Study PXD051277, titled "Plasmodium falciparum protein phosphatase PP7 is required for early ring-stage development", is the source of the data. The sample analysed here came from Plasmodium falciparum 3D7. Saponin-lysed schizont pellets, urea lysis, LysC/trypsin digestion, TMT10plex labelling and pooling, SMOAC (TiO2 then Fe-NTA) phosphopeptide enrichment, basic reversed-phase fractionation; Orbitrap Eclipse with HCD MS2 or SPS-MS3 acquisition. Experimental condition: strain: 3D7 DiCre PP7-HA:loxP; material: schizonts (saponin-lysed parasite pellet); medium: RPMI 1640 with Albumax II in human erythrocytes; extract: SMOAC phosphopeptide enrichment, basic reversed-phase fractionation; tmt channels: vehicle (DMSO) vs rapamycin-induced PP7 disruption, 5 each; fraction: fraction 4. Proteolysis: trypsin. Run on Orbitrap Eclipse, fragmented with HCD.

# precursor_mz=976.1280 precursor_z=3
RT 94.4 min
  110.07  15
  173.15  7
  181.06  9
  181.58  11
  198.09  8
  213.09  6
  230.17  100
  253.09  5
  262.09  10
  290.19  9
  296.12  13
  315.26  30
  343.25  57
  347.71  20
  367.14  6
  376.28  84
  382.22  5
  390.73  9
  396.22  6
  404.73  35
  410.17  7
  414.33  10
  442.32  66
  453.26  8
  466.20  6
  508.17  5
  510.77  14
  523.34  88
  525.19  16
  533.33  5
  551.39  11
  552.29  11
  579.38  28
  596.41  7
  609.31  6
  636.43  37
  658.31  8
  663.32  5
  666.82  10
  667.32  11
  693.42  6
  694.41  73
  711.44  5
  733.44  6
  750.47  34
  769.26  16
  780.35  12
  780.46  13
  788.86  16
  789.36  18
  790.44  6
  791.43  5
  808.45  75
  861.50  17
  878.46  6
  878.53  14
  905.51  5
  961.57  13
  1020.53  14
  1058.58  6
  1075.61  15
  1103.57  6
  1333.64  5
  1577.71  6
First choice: [TMT6plex]-IVHDNPDT[Phospho]NDEDINM[Oxidation]QNLFK[TMT6plex] (prob. 0.99)
Mass error: +0.0 ppm
Backbone bonds with an ion: 12 of 19
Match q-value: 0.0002
Observed mass: 2925.362 Da
Residues whose order the peaks leave open: T8-M15
Fragment matches: 376.28 -> y1, 523.34 -> y2, 636.43 -> y3, 750.47 -> y4, 878.53 -> y5, 343.25 -> b1, 442.32 -> b2, 579.38 -> b3, 290.19 -> b3^2+, 694.41 -> b4, 347.71 -> b4^2+, 808.45 -> b5, 404.73 -> b5^2+, 905.51 -> b6, 453.26 -> b6^2+, 1020.53 -> b7, 510.77 -> b7^2+, 733.44 -> y4-17, 861.50 -> y5-17, 961.57 -> y6-64, 1075.61 -> y7-64, 790.44 -> b5-18, 791.43 -> b5-17, 396.22 -> b5-17^2+, 1103.57 -> b8-98, 552.29 -> b8-98^2+, 609.31 -> b9-98^2+, 666.82 -> b10-98^2+, 788.86 -> b12-98^2+, 315.26 -> a1, 414.33 -> a2, 551.39 -> a3, 780.46 -> a5, 213.09 -> internal PD, 253.09 -> internal HD, 262.09 -> internal NM[Oxidation], 367.14 -> internal HDN, 466.20 -> internal VHDN, 110.07 -> imm H, 230.17 -> intact tag, 667.32 -> b10-98^2+ 13C, 789.36 -> b12-98^2+ 13C